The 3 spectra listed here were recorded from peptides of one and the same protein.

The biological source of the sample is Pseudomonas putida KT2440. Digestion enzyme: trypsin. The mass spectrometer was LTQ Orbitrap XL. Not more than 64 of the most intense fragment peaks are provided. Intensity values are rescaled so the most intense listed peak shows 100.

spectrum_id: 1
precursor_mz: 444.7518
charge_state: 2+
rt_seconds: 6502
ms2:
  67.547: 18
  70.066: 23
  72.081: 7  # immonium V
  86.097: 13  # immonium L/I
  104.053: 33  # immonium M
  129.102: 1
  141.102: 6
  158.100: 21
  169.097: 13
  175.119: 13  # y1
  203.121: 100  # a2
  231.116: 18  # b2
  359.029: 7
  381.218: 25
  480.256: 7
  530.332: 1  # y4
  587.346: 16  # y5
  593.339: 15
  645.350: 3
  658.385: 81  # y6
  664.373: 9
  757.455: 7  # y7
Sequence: MVAGLLER
Chance of being right: 0.98

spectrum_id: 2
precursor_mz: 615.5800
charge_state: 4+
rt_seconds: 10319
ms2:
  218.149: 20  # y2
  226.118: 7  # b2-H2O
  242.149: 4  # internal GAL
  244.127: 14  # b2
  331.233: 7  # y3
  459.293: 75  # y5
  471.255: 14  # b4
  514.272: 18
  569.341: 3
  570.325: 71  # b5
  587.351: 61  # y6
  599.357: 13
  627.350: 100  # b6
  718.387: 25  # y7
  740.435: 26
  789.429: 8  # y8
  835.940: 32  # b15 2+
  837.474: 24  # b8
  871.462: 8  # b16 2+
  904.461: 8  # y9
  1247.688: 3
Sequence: KDNLVGPLIDKQSFDAMQGALAK
Chance of being right: 0.99

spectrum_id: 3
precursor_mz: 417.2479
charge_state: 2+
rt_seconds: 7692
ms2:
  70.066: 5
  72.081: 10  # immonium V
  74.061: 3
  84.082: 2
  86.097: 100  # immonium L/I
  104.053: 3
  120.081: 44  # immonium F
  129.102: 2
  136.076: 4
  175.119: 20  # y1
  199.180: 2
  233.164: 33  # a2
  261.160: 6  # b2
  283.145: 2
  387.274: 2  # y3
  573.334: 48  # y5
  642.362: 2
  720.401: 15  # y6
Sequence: LFGEVLR
Chance of being right: 0.95

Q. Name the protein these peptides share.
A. aldehyde dehydrogenase (NAD(+)) (amaB, Q88CC3).

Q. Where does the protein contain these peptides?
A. MVAGLLER (1-8), LFGEVLR (71-77), KDNLVGPLIDKQSFDAMQGALAK (320-342).

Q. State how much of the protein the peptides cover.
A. 38/496 residues (8%).